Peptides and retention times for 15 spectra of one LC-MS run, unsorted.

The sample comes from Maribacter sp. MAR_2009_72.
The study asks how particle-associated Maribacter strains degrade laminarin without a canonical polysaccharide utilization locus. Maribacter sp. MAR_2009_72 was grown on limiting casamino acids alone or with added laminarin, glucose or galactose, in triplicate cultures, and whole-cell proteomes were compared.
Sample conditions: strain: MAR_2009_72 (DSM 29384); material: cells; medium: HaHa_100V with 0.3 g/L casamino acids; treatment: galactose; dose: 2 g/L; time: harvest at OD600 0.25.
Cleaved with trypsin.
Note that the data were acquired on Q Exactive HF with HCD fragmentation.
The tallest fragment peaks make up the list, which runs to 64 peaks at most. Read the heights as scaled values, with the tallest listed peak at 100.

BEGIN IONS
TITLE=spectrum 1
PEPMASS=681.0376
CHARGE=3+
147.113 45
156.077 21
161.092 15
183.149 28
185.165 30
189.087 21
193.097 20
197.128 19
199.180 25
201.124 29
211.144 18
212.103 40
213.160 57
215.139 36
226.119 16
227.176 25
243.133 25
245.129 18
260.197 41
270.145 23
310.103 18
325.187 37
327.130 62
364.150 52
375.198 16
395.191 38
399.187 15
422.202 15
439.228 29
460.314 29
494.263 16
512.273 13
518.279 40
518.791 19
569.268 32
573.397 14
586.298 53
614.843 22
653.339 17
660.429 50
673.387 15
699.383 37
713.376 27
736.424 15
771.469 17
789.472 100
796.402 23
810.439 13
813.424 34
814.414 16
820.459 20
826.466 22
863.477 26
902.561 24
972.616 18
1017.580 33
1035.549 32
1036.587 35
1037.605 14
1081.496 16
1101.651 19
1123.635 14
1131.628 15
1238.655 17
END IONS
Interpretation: NPLNFINPNDIESISILK
Certainty: firm, 99%
Explained peaks: 147.113 (y1) | 212.103 (b2) | 260.197 (y2) | 325.187 (b3) | 327.130 (internal-PND) | 422.202 (b4-NH3) | 439.228 (b4) | 460.314 (y4) | 569.268 (b5-NH3) | 573.397 (y5) | 586.298 (b5) | 614.843 (y11(2+)) | 660.429 (y6) | 699.383 (b6) | 771.469 (y7-H2O) | 789.472 (y7) | 796.402 (b7-NH3) | 813.424 (b7) | 902.561 (y8) | 1017.580 (y9) | 1131.628 (y10)
tR = 78.5 min

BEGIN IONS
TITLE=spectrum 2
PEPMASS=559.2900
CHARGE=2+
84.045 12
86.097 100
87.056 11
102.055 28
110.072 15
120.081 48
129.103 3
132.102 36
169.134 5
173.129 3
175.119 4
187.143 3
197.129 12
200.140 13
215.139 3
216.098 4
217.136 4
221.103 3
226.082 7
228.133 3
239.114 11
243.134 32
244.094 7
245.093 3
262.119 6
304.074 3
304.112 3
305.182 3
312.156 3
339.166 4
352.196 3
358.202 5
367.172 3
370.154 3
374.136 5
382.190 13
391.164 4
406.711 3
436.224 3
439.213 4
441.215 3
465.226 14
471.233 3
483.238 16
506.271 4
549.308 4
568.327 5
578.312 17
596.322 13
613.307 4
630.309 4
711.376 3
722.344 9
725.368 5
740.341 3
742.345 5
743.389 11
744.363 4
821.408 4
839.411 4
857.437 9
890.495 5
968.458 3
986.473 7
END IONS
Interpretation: LMHTIFNEL
Certainty: firm, 98%
Explained peaks: 84.045 (imm. E-H2O) | 86.097 (imm. L/I) | 87.056 (imm. N) | 102.055 (imm. E) | 110.072 (imm. H) | 120.081 (imm. F) | 132.102 (y1) | 187.143 (internal-TI-CO) | 197.129 (internal-TI-H2O) | 215.139 (internal-TI) | 216.098 (internal-NE-CO) | 217.136 (a2) | 221.103 (internal-HT-H2O) | 226.082 (internal-NE-H2O) | 239.114 (internal-HT) | 243.134 (y2-H2O) | 244.094 (internal-NE) | 262.119 (internal-FN) | 352.196 (internal-HTI) | 370.154 (internal-MHT) | 382.190 (b3) | 465.226 (b4-H2O) | 483.238 (b4) | 568.327 (a5) | 578.312 (b5-H2O) | 596.322 (b5) | 743.389 (b6) | 857.437 (b7) | 968.458 (b8-H2O) | 986.473 (b8)
tR = 60.0 min

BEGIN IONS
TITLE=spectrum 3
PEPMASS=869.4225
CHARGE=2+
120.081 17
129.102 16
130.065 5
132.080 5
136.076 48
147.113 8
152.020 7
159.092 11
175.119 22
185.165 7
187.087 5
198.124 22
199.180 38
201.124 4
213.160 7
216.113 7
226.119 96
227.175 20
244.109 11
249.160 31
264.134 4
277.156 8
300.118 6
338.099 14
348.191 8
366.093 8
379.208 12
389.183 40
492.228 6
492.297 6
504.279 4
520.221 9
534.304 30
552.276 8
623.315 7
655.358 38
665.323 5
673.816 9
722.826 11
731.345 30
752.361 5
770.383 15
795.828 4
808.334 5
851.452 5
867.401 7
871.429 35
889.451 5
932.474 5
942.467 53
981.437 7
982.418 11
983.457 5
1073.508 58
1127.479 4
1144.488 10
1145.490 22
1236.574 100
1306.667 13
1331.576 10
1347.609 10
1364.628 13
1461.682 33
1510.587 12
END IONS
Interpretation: YLPQYMATDYIGFR
Certainty: firm, 99%
Explained peaks: 120.081 (imm. F) | 136.076 (imm. Y) | 175.119 (y1) | 198.124 (internal-PQ-CO) | 226.119 (internal-PQ) | 249.160 (a2) | 277.156 (b2) | 379.208 (y3) | 389.183 (internal-PQY) | 492.297 (y4) | 520.221 (internal-PQYM) | 655.358 (y5) | 665.323 (b5) | 673.816 (y11-H2O(2+)) | 722.826 (y12-NH3(2+)) | 731.345 (y12(2+)) | 770.383 (y6) | 867.401 (b7) | 871.429 (y7) | 942.467 (y8) | 1073.508 (y9) | 1236.574 (y10) | 1347.609 (y11-NH3) | 1364.628 (y11) | 1461.682 (y12)
tR = 66.3 min

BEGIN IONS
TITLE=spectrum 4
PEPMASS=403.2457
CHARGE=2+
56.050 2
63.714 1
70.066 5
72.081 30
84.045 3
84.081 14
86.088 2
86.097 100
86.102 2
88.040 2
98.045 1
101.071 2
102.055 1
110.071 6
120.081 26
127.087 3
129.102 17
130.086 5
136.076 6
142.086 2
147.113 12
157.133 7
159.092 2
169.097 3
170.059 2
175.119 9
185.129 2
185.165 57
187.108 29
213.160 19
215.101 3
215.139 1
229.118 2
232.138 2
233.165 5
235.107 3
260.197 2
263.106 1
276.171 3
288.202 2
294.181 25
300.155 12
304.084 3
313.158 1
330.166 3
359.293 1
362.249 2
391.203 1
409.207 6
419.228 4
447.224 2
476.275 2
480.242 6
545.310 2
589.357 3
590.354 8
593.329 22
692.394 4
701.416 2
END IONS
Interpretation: LVLADFK
Certainty: firm, 99%
Explained peaks: 72.081 (imm. V) | 84.081 (imm. K-NH3) | 86.097 (imm. L/I) | 88.040 (imm. D) | 120.081 (imm. F) | 129.102 (y1-H2O) | 130.086 (y1-NH3) | 147.113 (y1) | 157.133 (internal-LA-CO) | 185.129 (internal-LA) | 185.165 (a2) | 213.160 (b2) | 276.171 (y2-H2O) | 294.181 (y2) | 300.155 (internal-LAD) | 409.207 (y3) | 447.224 (internal-LADF) | 480.242 (y4) | 593.329 (y5) | 692.394 (y6)
tR = 48.2 min

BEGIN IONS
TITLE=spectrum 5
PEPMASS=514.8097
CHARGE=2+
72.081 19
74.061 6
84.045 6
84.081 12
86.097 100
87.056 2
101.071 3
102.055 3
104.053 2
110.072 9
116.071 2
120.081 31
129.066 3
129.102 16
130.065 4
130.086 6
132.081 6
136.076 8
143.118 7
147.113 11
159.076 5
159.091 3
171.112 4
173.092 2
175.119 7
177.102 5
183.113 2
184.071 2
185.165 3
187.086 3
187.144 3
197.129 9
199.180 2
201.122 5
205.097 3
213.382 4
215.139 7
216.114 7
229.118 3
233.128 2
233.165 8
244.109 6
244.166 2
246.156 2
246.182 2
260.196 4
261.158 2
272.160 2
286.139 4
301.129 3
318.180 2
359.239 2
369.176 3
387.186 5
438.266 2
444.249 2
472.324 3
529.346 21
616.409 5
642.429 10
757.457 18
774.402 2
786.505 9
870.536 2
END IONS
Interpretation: TGIDLGILAR
Certainty: firm, 99%
Explained peaks: 74.061 (a1) | 86.097 (imm. L/I) | 143.118 (internal-GI-CO) | 159.076 (b2) | 171.112 (internal-GI) | 175.119 (y1) | 201.122 (internal-ID-CO) | 229.118 (internal-ID) | 244.166 (a3) | 246.156 (y2) | 272.160 (b3) | 286.139 (internal-GID) | 359.239 (y3) | 369.176 (b4-H2O) | 387.186 (b4) | 472.324 (y4) | 529.346 (y5) | 642.429 (y6) | 757.457 (y7) | 870.536 (y8)
tR = 62.2 min

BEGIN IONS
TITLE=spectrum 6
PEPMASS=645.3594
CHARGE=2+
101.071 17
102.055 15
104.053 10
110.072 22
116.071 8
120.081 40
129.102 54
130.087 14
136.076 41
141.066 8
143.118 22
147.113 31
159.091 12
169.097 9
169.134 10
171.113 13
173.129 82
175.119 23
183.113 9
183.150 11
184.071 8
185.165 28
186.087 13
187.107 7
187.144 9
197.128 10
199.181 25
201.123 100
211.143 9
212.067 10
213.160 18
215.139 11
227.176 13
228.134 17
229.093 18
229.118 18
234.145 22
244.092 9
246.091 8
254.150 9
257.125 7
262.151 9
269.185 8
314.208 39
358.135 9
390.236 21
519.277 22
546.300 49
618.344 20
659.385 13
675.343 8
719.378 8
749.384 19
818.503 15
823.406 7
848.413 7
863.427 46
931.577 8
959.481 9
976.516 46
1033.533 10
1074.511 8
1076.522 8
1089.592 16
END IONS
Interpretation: SLILNMVEGVSK
Certainty: firm, 99%
Explained peaks: 102.055 (imm. E) | 104.053 (imm. M) | 129.102 (y1-H2O) | 130.087 (y1-NH3) | 147.113 (y1) | 169.097 (internal-VS-H2O) | 173.129 (a2) | 183.113 (b2-H2O) | 187.107 (internal-VS) | 199.181 (internal-LI-CO) | 201.123 (b2) | 227.176 (internal-LI) | 228.134 (internal-LN) | 229.118 (internal-VE) | 234.145 (y2) | 246.091 (internal-NM) | 314.208 (b3) | 390.236 (y4) | 519.277 (y5) | 618.344 (y6) | 749.384 (y7) | 863.427 (y8) | 959.481 (y9-NH3) | 976.516 (y9) | 1089.592 (y10)
tR = 64.3 min

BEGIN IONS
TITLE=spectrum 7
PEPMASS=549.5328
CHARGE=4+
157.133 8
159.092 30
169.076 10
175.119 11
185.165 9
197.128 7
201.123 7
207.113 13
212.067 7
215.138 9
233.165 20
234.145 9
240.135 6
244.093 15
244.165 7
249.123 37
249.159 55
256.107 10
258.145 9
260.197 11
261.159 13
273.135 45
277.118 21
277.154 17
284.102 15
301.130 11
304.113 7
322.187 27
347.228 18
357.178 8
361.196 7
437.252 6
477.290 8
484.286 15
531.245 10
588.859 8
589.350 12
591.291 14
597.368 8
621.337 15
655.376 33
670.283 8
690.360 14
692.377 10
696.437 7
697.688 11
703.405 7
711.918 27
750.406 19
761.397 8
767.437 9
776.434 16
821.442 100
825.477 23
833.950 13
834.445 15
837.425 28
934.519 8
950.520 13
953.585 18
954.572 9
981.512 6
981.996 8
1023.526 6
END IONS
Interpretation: NWNNDEIDQIKEVIHSLK
Certainty: firm, 99%
Explained peaks: 159.092 (imm. W) | 260.197 (y2) | 273.135 (a2) | 284.102 (b2-NH3) | 301.130 (b2) | 347.228 (y3) | 357.178 (internal-IDQ) | 437.252 (y11(3+)) | 477.290 (y8(2+)) | 484.286 (y4) | 588.859 (y10-H2O(2+)) | 589.350 (y10-NH3(2+)) | 597.368 (y5) | 655.376 (y11(2+)) | 696.437 (y6) | 703.405 (y12-NH3(2+)) | 711.918 (y12(2+)) | 767.437 (y13-H2O(2+)) | 776.434 (y13(2+)) | 825.477 (y7) | 833.950 (y14(2+)) | 834.445 (y14(2+) M+1) | 953.585 (y8)
tR = 71.0 min

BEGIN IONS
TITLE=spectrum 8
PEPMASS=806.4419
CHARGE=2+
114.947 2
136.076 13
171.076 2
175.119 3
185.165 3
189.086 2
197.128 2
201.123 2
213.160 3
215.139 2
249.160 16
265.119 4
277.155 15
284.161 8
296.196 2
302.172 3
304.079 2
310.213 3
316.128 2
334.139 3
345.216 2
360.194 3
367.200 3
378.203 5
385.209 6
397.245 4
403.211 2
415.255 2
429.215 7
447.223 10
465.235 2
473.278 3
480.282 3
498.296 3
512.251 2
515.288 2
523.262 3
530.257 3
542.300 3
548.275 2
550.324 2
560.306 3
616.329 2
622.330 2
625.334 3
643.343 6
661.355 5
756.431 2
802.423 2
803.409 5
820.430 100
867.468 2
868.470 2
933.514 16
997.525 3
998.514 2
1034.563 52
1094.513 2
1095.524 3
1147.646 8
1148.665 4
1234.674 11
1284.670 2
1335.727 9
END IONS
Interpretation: LYTSITIPTVFNSR
Certainty: firm, 99%
Explained peaks: 136.076 (imm. Y) | 171.076 (internal-TS-H2O) | 175.119 (y1) | 189.086 (internal-TS) | 197.128 (internal-IT-H2O) | 201.123 (internal-SI) | 215.139 (internal-IT) | 249.160 (a2) | 265.119 (internal-YT) | 277.155 (b2) | 284.161 (internal-TSI-H2O) | 302.172 (internal-TSI) | 360.194 (b3-H2O) | 378.203 (b3) | 415.255 (internal-SITI) | 447.223 (b4-H2O) | 465.235 (b4) | 523.262 (y4) | 560.306 (b5-H2O) | 622.330 (y5) | 661.355 (b6-H2O) | 802.423 (y7-H2O) | 803.409 (y7-NH3) | 820.430 (y7) | 933.514 (y8) | 1034.563 (y9) | 1147.646 (y10) | 1234.674 (y11) | 1335.727 (y12)
tR = 65.7 min

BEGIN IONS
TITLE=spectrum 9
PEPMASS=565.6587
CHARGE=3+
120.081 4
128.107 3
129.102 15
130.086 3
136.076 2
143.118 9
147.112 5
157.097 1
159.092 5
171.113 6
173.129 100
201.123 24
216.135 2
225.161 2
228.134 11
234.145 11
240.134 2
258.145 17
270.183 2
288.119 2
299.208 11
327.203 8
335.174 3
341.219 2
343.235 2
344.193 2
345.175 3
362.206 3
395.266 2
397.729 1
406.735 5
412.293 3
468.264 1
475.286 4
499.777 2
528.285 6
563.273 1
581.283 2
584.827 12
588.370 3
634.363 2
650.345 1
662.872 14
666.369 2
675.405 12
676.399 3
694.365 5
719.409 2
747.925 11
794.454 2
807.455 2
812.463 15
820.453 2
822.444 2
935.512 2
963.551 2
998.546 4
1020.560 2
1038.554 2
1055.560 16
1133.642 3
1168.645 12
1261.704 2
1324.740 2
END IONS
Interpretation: SLGLGVLGWHSLLQSK
Certainty: firm, 99%
Explained peaks: 129.102 (y1-H2O) | 130.086 (y1-NH3) | 143.118 (internal-LG-CO) | 147.112 (y1) | 157.097 (internal-GV) | 159.092 (imm. W) | 171.113 (internal-LG) | 173.129 (a2) | 201.123 (b2) | 216.135 (y2-H2O) | 228.134 (internal-GLG) | 234.145 (y2) | 240.134 (b3-H2O) | 258.145 (b3) | 270.183 (internal-LGV) | 327.203 (internal-GLGV) | 341.219 (internal-LGLG) | 344.193 (y3-H2O) | 345.175 (y3-NH3) | 362.206 (y3) | 397.729 (y7-H2O(2+)) | 406.735 (y7(2+)) | 475.286 (y4) | 499.777 (y8(2+)) | 528.285 (y9(2+)) | 584.827 (y10(2+)) | 588.370 (y5) | 634.363 (y11(2+)) | 662.872 (y12(2+)) | 675.405 (y6) | 719.409 (y13(2+)) | 747.925 (y14(2+)) | 794.454 (y7-H2O) | 812.463 (y7) | 998.546 (y8) | 1020.560 (b10) | 1055.560 (y9) | 1168.645 (y10) | 1324.740 (y12)
tR = 65.8 min

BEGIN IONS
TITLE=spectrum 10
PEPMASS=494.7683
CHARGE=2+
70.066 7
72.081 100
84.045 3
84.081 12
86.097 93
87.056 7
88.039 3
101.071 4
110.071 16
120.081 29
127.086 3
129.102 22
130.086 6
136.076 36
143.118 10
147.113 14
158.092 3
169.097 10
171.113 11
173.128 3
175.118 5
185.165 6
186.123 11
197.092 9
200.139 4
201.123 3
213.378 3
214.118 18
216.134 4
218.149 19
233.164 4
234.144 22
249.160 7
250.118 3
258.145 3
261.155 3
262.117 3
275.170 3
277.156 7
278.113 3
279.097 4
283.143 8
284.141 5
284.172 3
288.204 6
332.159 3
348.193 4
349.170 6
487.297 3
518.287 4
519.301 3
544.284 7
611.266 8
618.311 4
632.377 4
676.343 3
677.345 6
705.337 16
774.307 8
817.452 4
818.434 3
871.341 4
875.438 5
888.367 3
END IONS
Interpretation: LGISVDEQK
Certainty: firm, 99%
Explained peaks: 72.081 (imm. V) | 84.045 (imm. E-H2O) | 84.081 (imm. K-NH3) | 86.097 (imm. L/I) | 88.039 (imm. D) | 101.071 (imm. Q) | 129.102 (y1-H2O) | 130.086 (y1-NH3) | 143.118 (a2) | 147.113 (y1) | 171.113 (b2) | 173.128 (internal-IS-CO) | 201.123 (internal-IS) | 258.145 (y2-NH3) | 275.170 (y2) | 618.311 (y5) | 705.337 (y6) | 818.434 (y7) | 875.438 (y8)
tR = 33.3 min

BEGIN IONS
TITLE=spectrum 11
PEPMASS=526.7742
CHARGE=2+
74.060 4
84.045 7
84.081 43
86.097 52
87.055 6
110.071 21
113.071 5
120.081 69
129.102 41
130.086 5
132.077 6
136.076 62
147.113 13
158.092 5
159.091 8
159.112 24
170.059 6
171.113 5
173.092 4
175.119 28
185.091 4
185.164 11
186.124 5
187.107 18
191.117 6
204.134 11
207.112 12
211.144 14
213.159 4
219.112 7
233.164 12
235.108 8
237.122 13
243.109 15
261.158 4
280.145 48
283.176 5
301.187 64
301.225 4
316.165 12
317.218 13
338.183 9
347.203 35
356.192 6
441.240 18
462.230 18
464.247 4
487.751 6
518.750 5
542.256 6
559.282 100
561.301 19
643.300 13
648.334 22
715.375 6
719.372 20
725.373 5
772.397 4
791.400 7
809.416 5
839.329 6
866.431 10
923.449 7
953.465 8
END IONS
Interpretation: VSFASPYPGK
Certainty: firm, 99%
Explained peaks: 84.081 (imm. K-NH3) | 120.081 (imm. F) | 129.102 (y1-H2O) | 130.086 (y1-NH3) | 136.076 (imm. Y) | 147.113 (y1) | 159.112 (a2) | 186.124 (y2-H2O) | 187.107 (b2) | 204.134 (y2) | 283.176 (y3-H2O) | 301.187 (y3) | 316.165 (b3-H2O) | 464.247 (y4) | 561.301 (y5) | 648.334 (y6) | 719.372 (y7) | 866.431 (y8) | 953.465 (y9)
Likely interfering peptide: NQLTGEYGGVPDTAR, 3+, precursor 526.59. Ions: 175.119 (y1) | 243.109 (b2) | 347.203 (y3) | 356.192 (b3) | 462.230 (y4) | 559.282 (y5) | 643.300 (b6) | 715.375 (y7) | 772.397 (y8)
tR = 38.3 min

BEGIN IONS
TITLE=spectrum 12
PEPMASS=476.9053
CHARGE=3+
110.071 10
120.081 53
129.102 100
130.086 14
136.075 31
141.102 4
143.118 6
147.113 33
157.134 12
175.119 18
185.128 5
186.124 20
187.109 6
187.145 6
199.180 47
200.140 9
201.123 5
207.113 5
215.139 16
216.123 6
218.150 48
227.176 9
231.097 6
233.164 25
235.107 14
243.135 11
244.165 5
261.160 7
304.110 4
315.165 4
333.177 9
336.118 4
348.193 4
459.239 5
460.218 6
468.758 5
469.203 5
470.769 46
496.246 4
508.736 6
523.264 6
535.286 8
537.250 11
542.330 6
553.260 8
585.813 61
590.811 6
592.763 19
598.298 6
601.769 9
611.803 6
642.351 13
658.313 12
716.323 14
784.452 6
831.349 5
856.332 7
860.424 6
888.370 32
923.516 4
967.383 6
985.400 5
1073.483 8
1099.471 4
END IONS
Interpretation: ILEGKGDYGYDAK
Certainty: firm, 99%
Explained peaks: 129.102 (y1-H2O) | 130.086 (y1-NH3) | 136.075 (imm. Y) | 147.113 (y1) | 199.180 (a2) | 200.140 (y2-H2O) | 201.123 (y2-NH3) | 218.150 (y2) | 227.176 (b2) | 315.165 (y3-H2O) | 333.177 (y3) | 336.118 (internal-GDY) | 348.193 (b7-H2O(2+)) | 496.246 (y4) | 508.736 (y9(2+)) | 537.250 (y10(2+)) | 553.260 (y5) | 592.763 (y11-H2O(2+)) | 601.769 (y11(2+)) | 658.313 (y12(2+)) | 716.323 (y6) | 831.349 (y7) | 888.370 (y8) | 1073.483 (y10)
tR = 30.8 min

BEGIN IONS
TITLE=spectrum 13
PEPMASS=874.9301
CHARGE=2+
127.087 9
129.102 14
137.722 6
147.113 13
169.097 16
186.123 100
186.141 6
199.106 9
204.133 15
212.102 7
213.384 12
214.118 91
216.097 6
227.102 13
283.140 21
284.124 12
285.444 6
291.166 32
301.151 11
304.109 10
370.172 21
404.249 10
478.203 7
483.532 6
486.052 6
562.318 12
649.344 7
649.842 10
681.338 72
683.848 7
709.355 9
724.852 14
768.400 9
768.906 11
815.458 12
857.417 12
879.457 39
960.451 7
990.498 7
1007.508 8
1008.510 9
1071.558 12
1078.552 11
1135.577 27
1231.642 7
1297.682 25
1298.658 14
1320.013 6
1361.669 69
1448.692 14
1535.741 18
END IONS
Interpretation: NVSSPEGAQGLM[+15.9949]SALSGK
Certainty: firm, 99%
Explained peaks: 129.102 (y1-H2O) | 147.113 (y1) | 186.123 (a2) | 199.106 (internal-PE-CO) | 204.133 (y2) | 214.118 (b2) | 227.102 (internal-PE) | 283.140 (b3-H2O) | 284.124 (b3-NH3) | 291.166 (y3) | 301.151 (b3) | 370.172 (b4-H2O) | 404.249 (y4) | 562.318 (y6) | 649.344 (y14-CH4SO(2+)) | 649.842 (y14-CH4SO(2+) M+1) | 681.338 (y14(2+)) | 709.355 (y7) | 724.852 (y15(2+)) | 815.458 (y9-CH4SO) | 879.457 (y9) | 990.498 (y10-NH3) | 1007.508 (y10) | 1008.510 (y10 M+1) | 1078.552 (y11) | 1135.577 (y12) | 1361.669 (y14) | 1448.692 (y15) | 1535.741 (y16)
tR = 43.8 min

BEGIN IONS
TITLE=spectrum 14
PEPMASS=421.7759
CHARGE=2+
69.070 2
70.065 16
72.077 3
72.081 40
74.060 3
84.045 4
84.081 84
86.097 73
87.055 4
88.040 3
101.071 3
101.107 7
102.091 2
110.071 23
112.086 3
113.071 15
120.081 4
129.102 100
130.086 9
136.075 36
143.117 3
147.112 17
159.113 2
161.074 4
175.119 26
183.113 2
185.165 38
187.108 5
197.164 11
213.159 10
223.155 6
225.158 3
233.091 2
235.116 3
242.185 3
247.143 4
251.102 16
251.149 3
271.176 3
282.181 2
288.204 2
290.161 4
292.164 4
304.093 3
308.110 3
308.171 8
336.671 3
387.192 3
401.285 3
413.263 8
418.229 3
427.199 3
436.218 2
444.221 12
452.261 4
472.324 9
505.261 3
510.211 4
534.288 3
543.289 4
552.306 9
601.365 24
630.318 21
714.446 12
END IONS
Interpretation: KIEAIIR
Certainty: firm, 99%
Explained peaks: 84.045 (imm. E-H2O) | 84.081 (imm. K-NH3) | 86.097 (imm. L/I) | 101.107 (a1) | 112.086 (imm. R-NH3) | 175.119 (y1) | 225.158 (b2-NH3) | 242.185 (b2) | 271.176 (y2-NH3) | 288.204 (y2) | 401.285 (y3) | 413.263 (p-NH3(2+)) | 472.324 (y4) | 601.365 (y5) | 714.446 (y6)
tR = 23.5 min

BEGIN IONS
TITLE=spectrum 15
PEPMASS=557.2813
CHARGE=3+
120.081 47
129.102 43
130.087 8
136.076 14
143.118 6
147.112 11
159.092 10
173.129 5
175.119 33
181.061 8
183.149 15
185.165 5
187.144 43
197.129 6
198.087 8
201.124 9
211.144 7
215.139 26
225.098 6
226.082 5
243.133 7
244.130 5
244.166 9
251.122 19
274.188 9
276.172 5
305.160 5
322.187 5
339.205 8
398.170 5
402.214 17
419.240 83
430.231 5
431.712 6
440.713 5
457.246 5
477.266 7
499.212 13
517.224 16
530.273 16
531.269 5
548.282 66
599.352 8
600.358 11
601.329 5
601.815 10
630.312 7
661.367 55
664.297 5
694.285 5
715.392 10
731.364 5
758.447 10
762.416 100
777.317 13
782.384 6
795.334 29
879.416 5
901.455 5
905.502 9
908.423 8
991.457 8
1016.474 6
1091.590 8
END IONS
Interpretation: MFKDGDTITIEPFR
Certainty: firm, 99%
Explained peaks: 120.081 (imm. F) | 175.119 (y1) | 187.144 (internal-TI-CO) | 197.129 (internal-TI-H2O) | 215.139 (internal-TI) | 243.133 (internal-IE) | 244.130 (internal-KD) | 251.122 (a2) | 276.172 (internal-FK) | 305.160 (y2-NH3) | 322.187 (y2) | 398.170 (b7(2+)) | 402.214 (y3-NH3) | 419.240 (y3) | 530.273 (y4-H2O) | 548.282 (y4) | 661.367 (y5) | 694.285 (b6) | 762.416 (y6) | 777.317 (b7-H2O) | 795.334 (b7) | 908.423 (b8) | 991.457 (b9-H2O)
tR = 56.7 min